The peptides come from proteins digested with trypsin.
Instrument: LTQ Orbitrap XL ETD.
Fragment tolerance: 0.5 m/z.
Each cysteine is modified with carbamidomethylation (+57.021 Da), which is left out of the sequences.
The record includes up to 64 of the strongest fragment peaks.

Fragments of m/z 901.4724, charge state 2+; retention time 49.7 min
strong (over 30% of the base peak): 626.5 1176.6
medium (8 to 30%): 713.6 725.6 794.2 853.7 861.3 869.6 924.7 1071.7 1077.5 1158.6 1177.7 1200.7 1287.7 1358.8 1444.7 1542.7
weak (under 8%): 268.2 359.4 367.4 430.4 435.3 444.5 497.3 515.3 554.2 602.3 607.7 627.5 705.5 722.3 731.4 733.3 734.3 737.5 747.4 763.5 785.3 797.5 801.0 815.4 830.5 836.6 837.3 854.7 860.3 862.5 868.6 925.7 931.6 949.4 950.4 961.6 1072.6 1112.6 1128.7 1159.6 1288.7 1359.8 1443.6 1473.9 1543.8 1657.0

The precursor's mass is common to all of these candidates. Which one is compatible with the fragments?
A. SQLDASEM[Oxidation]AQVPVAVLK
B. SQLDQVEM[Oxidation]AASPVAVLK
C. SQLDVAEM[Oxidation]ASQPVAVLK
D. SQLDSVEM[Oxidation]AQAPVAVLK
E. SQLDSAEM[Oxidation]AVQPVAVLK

Answer: A, SQLDASEM[Oxidation]AQVPVAVLK.

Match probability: 99%
Annotated peaks:
  359.4 y3+
  430.4 y4+
  497.3 b5-H2O+
  515.3 b5+
  602.3 b6+
  626.5 y6+
  627.5 y6+ iso1
  725.6 y7+
  731.4 b7+
  737.5 y14++
  794.2 y15++
  836.6 y8-NH3+
  853.7 y8+
  854.7 y8+ iso1
  861.3 b8-NH3+
  924.7 y9+
  925.7 y9+ iso1
  931.6 b9-H2O+
  949.4 b9+
  950.4 b9+ iso1
  1071.7 y10+
  1072.6 y10+ iso1
  1077.5 b10+
  1158.6 b11-H2O+
  1176.6 b11+
  1177.7 b11+ iso1
  1200.7 y11+
  1287.7 y12+
  1288.7 y12+ iso1
  1358.8 y13+
  1359.8 y13+ iso1
  1443.6 b14+
  1473.9 y14+
  1542.7 b15+
  1543.8 b15+ iso1